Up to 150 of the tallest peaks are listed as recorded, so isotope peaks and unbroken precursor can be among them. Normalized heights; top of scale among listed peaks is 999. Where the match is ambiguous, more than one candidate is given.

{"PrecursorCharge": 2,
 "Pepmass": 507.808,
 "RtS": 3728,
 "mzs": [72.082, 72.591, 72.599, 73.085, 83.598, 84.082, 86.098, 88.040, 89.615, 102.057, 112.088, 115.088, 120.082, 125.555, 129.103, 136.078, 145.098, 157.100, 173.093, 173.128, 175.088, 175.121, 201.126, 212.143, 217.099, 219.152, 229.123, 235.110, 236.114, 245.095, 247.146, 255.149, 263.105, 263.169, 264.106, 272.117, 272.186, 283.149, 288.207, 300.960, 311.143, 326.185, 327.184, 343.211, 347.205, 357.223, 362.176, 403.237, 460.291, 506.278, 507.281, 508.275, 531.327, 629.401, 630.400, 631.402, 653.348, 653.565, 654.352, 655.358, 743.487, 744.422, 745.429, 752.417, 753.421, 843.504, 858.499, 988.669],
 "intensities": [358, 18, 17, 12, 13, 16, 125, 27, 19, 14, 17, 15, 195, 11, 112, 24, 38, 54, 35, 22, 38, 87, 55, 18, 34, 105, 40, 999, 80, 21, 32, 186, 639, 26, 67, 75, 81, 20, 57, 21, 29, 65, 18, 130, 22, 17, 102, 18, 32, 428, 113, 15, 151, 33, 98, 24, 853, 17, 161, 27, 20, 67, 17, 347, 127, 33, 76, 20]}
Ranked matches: {"GVDLVALATR": "fairly high"}
Explained intensity: 18% | Bonds covered: 7 of 9 | Species: Homo sapiens | Residues whose order the peaks leave open: G1-V2, A8-T9
Matched peaks: 72.082 = immonium V; 73.085 = immonium V 13C; 86.098 = immonium L/I; 88.040 = immonium D; 112.088 = immonium R-NH3; 129.103 = a2; 157.100 = b2; 175.121 = y1; 347.205 = y3; 460.291 = y4; 531.327 = y5; 630.400 = y6; 631.402 = y6 13C; 743.487 = y7; 858.499 = y8

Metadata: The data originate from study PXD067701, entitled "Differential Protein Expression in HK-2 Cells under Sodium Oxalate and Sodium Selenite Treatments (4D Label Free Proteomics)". This sample is of Homo sapiens origin. Sample conditions: strain: HK-2; material: cells. The proteins underwent trypsin digestion. The peptide ions were fragmented by HCD; the mass spectrometer was Q Exactive.